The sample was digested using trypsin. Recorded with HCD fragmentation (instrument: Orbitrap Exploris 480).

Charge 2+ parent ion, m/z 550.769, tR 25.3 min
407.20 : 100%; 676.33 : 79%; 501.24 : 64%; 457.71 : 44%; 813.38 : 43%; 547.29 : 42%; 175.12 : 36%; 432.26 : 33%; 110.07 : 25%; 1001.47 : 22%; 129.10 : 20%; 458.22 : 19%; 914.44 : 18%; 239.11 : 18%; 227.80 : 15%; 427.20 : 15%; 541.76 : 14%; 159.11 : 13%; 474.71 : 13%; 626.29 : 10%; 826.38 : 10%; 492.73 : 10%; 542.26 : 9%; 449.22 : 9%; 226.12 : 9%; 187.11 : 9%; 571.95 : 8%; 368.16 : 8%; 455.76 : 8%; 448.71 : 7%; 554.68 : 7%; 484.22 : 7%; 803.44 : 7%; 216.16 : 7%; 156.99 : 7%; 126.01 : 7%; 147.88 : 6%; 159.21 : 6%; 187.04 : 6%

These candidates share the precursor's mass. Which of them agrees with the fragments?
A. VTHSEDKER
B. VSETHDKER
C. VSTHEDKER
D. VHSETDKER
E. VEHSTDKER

Candidate C, VSTHEDKER. Matched b and y ions by option: 6 for A, 8 for B, 10 for C, 5 for D and 5 for E.

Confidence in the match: 0.99
Labelled peaks: 175.12 is y(1), 432.26 is y(3), 547.29 is y(4), 676.33 is y(5), 813.38 is y(6), 407.20 is y(6)++, 914.44 is y(7), 1001.47 is y(8), 501.24 is y(8)++, 187.11 is b(2), 448.71 is y(7)-H2O++, 492.73 is y(8)-NH3++, 159.11 is a(2), 541.76 is parent-H2O++, 542.26 is parent-NH3++, 239.11 is internal TH, 110.07 is immonium H